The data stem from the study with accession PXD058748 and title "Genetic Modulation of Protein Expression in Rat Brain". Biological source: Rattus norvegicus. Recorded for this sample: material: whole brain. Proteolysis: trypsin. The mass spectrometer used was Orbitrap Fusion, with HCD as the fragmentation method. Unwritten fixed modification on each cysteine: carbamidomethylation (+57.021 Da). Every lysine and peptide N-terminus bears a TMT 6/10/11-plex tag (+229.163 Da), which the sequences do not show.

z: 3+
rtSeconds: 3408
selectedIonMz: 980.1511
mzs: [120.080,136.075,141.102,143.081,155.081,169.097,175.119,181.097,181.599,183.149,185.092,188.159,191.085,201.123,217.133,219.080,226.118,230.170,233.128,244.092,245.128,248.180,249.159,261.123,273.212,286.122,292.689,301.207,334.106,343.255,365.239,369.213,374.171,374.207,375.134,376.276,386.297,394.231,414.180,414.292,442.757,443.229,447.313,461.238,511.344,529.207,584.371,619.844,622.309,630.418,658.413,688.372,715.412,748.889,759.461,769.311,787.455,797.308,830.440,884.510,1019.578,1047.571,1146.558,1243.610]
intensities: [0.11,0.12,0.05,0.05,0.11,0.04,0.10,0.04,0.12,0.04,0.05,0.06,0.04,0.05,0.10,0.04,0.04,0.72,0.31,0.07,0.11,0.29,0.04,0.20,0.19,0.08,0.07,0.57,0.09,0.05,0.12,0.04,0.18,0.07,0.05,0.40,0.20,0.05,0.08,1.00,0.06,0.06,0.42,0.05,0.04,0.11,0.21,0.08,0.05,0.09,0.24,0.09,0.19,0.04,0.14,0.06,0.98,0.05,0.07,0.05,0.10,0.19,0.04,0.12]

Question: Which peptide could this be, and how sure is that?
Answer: {"AIPFEPYISMDAMPGMQDMHAK": 0.99}

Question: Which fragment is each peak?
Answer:
376.276 → y1
447.313 → y2
584.371 → y3
292.689 → y3²⁺
715.412 → y4
830.440 → y5
1146.558 → y8
1243.610 → y9
622.309 → y9²⁺
301.207 → b1
414.292 → b2
511.344 → b3
658.413 → b4
787.455 → b5
884.510 → b6
1047.571 → b7
273.212 → a1
386.297 → a2
630.418 → a4
759.461 → a5
1019.578 → a7
155.081 → internal-PG
191.085 → internal-SM-CO
201.123 → internal-IS
217.133 → internal-PF-CO
219.080 → internal-SM
233.128 → internal-PY-CO
244.092 → internal-QD
245.128 → internal-PF
261.123 → internal-PY
286.122 → internal-MPG
334.106 → internal-SMD
374.171 → internal-PFE
374.207 → internal-PYI
375.134 → internal-MQD
414.180 → internal-PGMQ
461.238 → internal-PYIS
529.207 → internal-PGMQD
120.080 → imm(F)
136.075 → imm(Y)
230.170 → tag ion

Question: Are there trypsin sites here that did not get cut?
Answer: Count: 0.

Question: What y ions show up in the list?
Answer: y1, y2, y3, y4, y5, y8 and y9.

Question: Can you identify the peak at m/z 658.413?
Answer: The signal at m/z 658.413 corresponds to b4, namely the first 4 residues (AIPF), charge 1+.

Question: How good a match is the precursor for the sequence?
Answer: Calculation gives m/z 980.1507, hence an error of +0.4 ppm.